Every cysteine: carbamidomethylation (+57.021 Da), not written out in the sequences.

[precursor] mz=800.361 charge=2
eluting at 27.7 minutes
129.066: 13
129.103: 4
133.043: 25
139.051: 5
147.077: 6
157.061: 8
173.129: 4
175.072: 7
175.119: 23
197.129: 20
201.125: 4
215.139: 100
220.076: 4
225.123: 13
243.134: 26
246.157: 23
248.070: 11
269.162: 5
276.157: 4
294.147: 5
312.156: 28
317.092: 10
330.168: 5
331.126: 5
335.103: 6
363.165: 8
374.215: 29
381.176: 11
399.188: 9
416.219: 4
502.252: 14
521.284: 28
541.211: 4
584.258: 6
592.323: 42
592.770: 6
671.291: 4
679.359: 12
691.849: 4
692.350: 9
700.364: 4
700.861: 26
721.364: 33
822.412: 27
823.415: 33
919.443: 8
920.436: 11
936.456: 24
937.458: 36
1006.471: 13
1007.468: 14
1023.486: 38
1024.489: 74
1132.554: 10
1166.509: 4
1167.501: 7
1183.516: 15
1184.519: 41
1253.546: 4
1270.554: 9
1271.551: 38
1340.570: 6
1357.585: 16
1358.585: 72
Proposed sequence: EISSCSNTEAFQAR
How sure: 99%
Monoisotopic mass: 1598.6995 Da; Cleavages seen: 12 of 13; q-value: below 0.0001; Residues the ladder does not order: E1-I2
Peak annotations:
129.066: 13 none
129.103: 4 none
133.043: 25 immonium C(cam)
139.051: 5 none
147.077: 6 internal SS-CO
157.061: 8 internal SS-H2O
173.129: 4 internal IS-CO
175.072: 7 internal SS
175.119: 23 y1
197.129: 20 none
201.125: 4 internal IS
215.139: 100 a2
220.076: 4 internal SC-CO
225.123: 13 b2-H2O
243.134: 26 b2
246.157: 23 y2
248.070: 11 internal SC
269.162: 5 none
276.157: 4 none
294.147: 5 none
312.156: 28 b3-H2O
317.092: 10 internal SSC-H2O
330.168: 5 b3
331.126: 5 none
335.103: 6 internal SSC
363.165: 8 none
374.215: 29 y3
381.176: 11 none
399.188: 9 b4-H2O
416.219: 4 none
502.252: 14 none
521.284: 28 y4
541.211: 4 none
584.258: 6 none
592.323: 42 y5
592.770: 6 none
671.291: 4 none
679.359: 12 none
691.849: 4 none
692.350: 9 none
700.364: 4 none
700.861: 26 none
721.364: 33 y6
822.412: 27 y7
823.415: 33 none
919.443: 8 none
920.436: 11 none
936.456: 24 y8
937.458: 36 none
1006.471: 13 none
1007.468: 14 none
1023.486: 38 y9
1024.489: 74 none
1132.554: 10 none
1166.509: 4 none
1167.501: 7 none
1183.516: 15 y10
1184.519: 41 none
1253.546: 4 none
1270.554: 9 y11
1271.551: 38 none
1340.570: 6 none
1357.585: 16 y12
1358.585: 72 none

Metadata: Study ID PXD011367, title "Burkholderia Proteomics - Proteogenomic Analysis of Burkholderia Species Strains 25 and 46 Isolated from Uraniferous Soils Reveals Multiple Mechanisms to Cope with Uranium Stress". Source organism: Burkholderia sp. H5.7(2011). Digestion: trypsin. The measurements were made on Q Exactive.